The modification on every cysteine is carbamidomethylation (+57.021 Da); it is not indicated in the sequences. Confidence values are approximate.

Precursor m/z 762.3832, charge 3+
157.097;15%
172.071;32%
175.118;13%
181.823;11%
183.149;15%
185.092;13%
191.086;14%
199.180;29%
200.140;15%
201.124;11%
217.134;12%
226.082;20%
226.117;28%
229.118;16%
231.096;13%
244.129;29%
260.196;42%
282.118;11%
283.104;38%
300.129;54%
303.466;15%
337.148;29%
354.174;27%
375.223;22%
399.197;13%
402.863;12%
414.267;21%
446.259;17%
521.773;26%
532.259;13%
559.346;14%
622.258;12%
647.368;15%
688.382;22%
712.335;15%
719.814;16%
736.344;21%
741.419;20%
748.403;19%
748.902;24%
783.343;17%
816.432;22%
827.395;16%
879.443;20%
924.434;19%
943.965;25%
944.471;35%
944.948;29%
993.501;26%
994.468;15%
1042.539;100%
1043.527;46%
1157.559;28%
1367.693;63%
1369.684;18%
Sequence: GNQVEFDKPIDPEQEIADLK - 99%
Elemental formula: C100H157N25O36; Mass error: +2.4 ppm; Intensity explained: 53%; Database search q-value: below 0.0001; From protein: Phage protein (BATR1942_03660, A0ABN3ZBW3); Position in protein: 48-67; Organism: Bacillus atrophaeus; Order not shown by the fragments: G1-N2, F6-D7, P9-I10, P12-Q14, L19-K20
Matched peaks: 172.07 (b2) | 201.12 (internal VE-28) | 229.12 (internal VE) | 244.13 (internal DK) | 260.20 (y2) | 282.12 (b3-18) | 283.10 (b3-17) | 300.13 (b3) | 375.22 (y3) | 399.20 (b4) | 446.26 (y4) | 521.77 (y9(2+)) | 559.35 (y5) | 688.38 (y6) | 748.40 (y13(2+)) | 748.90 (y13(2+) isotope) | 879.44 (y15(2+)) | 943.97 (y16(2+)) | 944.47 (y16(2+) isotope) | 993.50 (y17(2+)) | 1042.54 (y9) | 1157.56 (y10) | 1367.69 (y12)

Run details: The sample comes from Bacillus atrophaeus ATCC 9372. Recorded for this sample: strain: ATCC 9372; material: spores; extract: SDS-PAGE single band, trypsin digest. Proteins were digested with trypsin. MS instrument: Q Exactive HF.